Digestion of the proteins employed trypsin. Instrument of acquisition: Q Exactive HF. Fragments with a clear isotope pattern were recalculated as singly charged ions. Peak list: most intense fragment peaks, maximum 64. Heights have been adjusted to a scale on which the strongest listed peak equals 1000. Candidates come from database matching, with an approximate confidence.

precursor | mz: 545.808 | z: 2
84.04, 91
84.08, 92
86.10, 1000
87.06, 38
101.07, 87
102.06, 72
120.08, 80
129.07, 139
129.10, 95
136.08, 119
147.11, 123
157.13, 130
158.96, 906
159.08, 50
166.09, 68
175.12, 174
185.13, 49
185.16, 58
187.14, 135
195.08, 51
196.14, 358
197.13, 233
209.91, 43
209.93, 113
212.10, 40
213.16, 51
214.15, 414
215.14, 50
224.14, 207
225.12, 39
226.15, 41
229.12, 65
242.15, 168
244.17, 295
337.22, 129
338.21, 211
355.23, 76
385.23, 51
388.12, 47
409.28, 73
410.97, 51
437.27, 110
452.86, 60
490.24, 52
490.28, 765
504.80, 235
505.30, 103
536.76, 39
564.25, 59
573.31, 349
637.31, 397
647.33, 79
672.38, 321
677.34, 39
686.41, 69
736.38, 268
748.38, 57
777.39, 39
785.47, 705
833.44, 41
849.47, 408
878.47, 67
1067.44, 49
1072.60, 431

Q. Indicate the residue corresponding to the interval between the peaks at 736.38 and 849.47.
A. The separation is 113.09, consistent with leucine or isoleucine (L/I) at residue mass 113.08.

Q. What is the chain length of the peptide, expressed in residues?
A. 9 residues.

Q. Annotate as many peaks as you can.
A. 84.04 is Q-NH3 immonium, 86.10 is L/I immonium, 101.07 is a1, 120.08 is F immonium, 175.12 is y1, 185.16 is internal LV-CO, 213.16 is internal LV, 214.15 is a2, 224.14 is b2-H2O, 225.12 is b2-NH3, 242.15 is b2, 337.22 is b3-H2O, 338.21 is b3-NH3, 355.23 is b3, 437.27 is b4-NH3, 490.28 is y4, 573.31 is y5-CH4SO, 637.31 is y5, 672.38 is y6-CH4SO, 736.38 is y6, 785.47 is y7-CH4SO, 849.47 is y7

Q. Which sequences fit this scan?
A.
* QILVM(+15.99)PFAR [99%]

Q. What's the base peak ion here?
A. The peak at m/z 86.10 comes from L/I immonium, that is, the immonium ion of leucine or isoleucine.

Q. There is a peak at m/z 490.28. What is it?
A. The peak at m/z 490.28 belongs to y4, i.e. the last 4 residues (PFAR), charge 1+.